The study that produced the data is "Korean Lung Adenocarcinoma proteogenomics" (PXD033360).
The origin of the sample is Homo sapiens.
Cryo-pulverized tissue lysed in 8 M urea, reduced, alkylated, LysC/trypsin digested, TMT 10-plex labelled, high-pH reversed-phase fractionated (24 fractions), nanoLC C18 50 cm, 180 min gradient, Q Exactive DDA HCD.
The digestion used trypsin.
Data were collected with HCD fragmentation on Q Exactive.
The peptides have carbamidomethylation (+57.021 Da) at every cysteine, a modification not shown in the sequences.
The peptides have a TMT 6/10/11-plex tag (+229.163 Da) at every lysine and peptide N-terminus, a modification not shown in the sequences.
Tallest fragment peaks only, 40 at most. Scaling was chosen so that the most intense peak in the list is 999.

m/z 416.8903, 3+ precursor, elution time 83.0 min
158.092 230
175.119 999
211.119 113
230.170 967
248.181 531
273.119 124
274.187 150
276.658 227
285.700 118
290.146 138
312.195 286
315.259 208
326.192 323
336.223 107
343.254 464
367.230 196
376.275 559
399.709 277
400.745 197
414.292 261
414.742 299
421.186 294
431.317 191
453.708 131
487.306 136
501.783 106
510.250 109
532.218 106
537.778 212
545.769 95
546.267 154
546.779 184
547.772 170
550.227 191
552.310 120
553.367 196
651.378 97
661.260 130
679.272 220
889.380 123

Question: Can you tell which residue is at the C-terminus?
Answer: R = arginine.

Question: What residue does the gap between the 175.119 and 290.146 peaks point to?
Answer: With a residue mass of 115.027, aspartate (D) matches the gap of 115.027.

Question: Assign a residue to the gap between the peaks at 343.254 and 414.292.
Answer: The gap equals 71.038 and corresponds to alanine (A), which has a residue mass of 71.037.

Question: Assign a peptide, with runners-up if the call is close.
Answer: LAREEMDR, probability 99%

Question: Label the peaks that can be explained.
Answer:
y_1+	175.119
y_2+	290.146
y_3+	421.186
y_4+	550.227
y_5+	679.272
y_7++	453.708
b_1+	343.254
b_2+	414.292
b_3++	285.700
b_5++	414.742
b_7++	537.778
y_1-NH3+	158.092
y_2-NH3+	273.119
y_4-H2O+	532.218
y_5-H2O+	661.260
y_7-NH3+	889.380
b_3-NH3+	553.367
a_1+	315.259
intact tag	230.170

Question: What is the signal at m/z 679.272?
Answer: m/z 679.272 is assigned as y_5+, that is, the last 5 residues (EEMDR), charge 1+.

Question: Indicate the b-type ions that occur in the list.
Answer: b1, b2, b3, b5 and b7.

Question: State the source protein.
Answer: Bifunctional coenzyme A synthase (COASY, Q13057), residues 451 to 458.

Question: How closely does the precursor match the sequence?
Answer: The calculated m/z equals 416.8904; accordingly, the error equals -0.4 ppm.